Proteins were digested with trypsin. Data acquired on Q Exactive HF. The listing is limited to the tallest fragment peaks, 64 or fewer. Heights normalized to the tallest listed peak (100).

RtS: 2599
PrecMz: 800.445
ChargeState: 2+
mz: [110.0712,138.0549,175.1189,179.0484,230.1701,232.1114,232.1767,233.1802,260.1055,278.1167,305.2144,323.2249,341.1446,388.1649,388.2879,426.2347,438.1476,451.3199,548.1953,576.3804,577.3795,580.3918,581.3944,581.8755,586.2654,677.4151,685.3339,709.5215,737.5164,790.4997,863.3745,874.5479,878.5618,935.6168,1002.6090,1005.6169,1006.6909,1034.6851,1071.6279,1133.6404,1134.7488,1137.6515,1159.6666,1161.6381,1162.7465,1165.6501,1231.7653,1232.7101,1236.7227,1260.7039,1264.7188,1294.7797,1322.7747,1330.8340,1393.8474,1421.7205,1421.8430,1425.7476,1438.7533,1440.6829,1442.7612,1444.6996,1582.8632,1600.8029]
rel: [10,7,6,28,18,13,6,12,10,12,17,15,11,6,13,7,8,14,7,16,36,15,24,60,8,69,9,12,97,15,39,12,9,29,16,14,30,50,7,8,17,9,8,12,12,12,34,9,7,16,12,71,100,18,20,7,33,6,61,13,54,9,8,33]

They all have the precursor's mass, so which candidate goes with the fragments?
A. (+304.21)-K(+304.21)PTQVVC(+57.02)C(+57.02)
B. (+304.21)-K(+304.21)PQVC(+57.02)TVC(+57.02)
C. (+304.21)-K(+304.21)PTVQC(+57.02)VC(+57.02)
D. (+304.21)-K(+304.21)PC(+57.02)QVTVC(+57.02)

Choose C, (+304.21)-K(+304.21)PTVQC(+57.02)VC(+57.02). b and y ions with a match: 8 for A, 6 for B, 11 for C and 6 for D.

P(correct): 0.99
Fragment annotation: y1 179.05, y2-H2O 260.11, y2 278.12, tag ion 305.21, int VQC(+57.02) 388.16, int PTVQ 426.23, y3 438.15, y4-H2O 548.20, b5^2 581.88, int PTVQC(+57.02) 586.27, int PTVQC(+57.02)V 685.33, a1 709.52, b1 737.52, y7 863.37, b3 935.62, a4 1006.69, b4 1034.69, a5 1134.75, b5 1162.75, a6 1294.78, b6 1322.77, a7 1393.85, b7 1421.84